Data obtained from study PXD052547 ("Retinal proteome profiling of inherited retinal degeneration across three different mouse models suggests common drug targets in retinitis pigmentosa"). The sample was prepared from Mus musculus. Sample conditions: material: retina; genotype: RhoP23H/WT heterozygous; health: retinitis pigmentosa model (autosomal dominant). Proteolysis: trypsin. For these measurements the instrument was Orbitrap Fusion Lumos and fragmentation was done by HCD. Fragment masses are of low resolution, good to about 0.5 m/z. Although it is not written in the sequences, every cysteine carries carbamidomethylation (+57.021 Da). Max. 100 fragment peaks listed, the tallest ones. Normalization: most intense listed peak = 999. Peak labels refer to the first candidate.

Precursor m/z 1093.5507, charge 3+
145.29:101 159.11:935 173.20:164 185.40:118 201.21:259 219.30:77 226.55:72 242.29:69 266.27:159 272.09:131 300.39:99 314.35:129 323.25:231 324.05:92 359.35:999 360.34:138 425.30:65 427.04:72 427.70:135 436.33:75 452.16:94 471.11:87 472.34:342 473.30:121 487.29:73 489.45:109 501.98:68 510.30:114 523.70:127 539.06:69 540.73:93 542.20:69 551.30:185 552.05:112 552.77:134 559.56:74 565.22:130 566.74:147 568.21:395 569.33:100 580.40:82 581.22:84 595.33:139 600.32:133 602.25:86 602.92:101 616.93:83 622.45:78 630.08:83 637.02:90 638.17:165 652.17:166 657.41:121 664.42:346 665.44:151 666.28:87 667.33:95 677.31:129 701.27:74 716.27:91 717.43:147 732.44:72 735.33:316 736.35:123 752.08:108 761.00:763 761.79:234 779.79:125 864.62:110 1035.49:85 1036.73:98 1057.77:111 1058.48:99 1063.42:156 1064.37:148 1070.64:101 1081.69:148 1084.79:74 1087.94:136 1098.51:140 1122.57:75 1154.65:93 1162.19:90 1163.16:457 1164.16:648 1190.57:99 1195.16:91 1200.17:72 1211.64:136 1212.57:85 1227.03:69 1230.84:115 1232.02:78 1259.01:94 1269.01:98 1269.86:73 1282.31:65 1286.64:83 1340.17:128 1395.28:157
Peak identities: 219.30: y_2; 542.20: y_10^2+; 1211.64: y_11; 761.00: y_14^2+; 1190.57: y_22^2+; 173.20: b_2; 359.35: b_3; 472.34: b_4; 600.32: b_5; 657.41: b_6; 1035.49: b_10; 779.79: b_15^2+; 1098.51: b_21^2+; 1163.16: b_22^2+; 201.21: y_2-18; 159.11: imm W; 360.34: b_3 isotope; 473.30: b_4 isotope; 1212.57: y_11 isotope
Peptide: TAWLQGGLAHKPAPEEAPPDEEPPKEVLAEA picked at isotope +1
Estimated confidence: toss-up
Other candidates: none found
Precursor neutral mass: 3277.630 Da (M+1 peak)